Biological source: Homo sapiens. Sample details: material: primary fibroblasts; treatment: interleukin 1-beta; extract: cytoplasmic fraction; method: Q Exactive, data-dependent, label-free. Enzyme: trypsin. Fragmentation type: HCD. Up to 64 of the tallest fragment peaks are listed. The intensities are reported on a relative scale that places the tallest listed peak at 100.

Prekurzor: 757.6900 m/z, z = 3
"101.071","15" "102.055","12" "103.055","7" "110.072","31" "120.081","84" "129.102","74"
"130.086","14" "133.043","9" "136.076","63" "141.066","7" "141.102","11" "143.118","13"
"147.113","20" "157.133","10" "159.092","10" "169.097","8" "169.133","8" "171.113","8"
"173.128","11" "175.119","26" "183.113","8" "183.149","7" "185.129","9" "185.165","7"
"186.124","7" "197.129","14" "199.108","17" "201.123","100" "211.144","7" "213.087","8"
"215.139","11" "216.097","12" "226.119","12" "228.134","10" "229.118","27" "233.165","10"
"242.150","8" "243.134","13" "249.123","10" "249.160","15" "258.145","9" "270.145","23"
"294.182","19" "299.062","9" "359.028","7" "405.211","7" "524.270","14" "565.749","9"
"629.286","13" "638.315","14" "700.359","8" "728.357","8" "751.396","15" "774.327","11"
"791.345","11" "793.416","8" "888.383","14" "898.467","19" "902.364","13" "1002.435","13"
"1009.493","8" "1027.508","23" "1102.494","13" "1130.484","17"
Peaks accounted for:
147.11,y1 +K
294.18,y2 +F
524.27,y4 +TE
638.32,y5 +N
751.40,y6 +L
898.47,y7 +F
1027.51,y8 +E
229.12,b2 +DL
629.29,b5 +EDR
728.36,b6 +V
888.38,b7 +C[+57.0215]
1002.44,b8 +N
1130.48,b9 +Q
565.75,b9²⁺
129.10,y1-H2O
130.09,y1-NH3
405.21,y3-H2O
1009.49,y8-H2O
201.12,a2
700.36,a6
1102.49,a9
215.14,int(LE-CO)
216.10,int(NT)
228.13,int(LN)
242.15,int(QI)
243.13,int(LE)
101.07,Q immonium
102.06,E immonium
120.08,F immonium
133.04,C(cam) immonium
Peptide call: DLEDRVC[+57.0215]NQIEFLNTEFK isolated at M+1 (confidence 0.85)
Monoisotopic mass: 2269.0685 Da; Share of listed intensity explained: 59%; Bonds covered: 13 of 17; Neutral mass: 2270.048 Da (M+1 peak); Residues whose order the peaks leave open: D1-L2, E3-R5, T15-E16